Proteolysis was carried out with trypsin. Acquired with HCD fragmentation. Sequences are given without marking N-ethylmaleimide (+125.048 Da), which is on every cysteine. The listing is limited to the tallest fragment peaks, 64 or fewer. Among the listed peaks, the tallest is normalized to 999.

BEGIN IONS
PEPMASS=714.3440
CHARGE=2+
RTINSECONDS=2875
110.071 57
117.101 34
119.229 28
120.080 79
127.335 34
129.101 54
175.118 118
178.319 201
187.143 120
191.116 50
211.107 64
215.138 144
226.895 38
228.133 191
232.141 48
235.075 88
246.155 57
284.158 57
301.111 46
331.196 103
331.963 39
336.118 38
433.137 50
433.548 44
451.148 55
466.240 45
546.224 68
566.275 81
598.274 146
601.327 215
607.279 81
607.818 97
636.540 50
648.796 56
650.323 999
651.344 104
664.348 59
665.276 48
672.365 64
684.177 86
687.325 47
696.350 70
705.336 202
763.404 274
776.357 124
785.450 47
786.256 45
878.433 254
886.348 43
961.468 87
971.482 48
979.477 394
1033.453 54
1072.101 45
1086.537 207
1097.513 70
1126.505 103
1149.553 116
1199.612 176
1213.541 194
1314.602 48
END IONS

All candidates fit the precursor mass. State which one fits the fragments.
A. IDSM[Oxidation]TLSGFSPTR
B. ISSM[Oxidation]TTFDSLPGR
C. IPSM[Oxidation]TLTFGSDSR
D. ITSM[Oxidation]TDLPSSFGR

Select D (ITSM[Oxidation]TDLPSSFGR).

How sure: 0.99
Fragment ions: 650.323: y6, 979.477: y9, 763.404: y7, 878.433: y8, 705.336: parent-H2O++, 1213.541: y11, 598.274: y11-H2O++, 215.138: b2, 187.143: a2, 175.118: y1, 1149.553: y11-CH4SO, 1126.505: y10, 235.075: SM[Oxidation] internal, 961.468: y9-H2O, 607.279: y11++, 120.080: immonium F, 284.158: b3-H2O, 648.796: y12-H2O++, 451.148: SM[Oxidation]TD internal, 1314.602: y12, 232.141: y2, 665.276: b6, 466.240: y4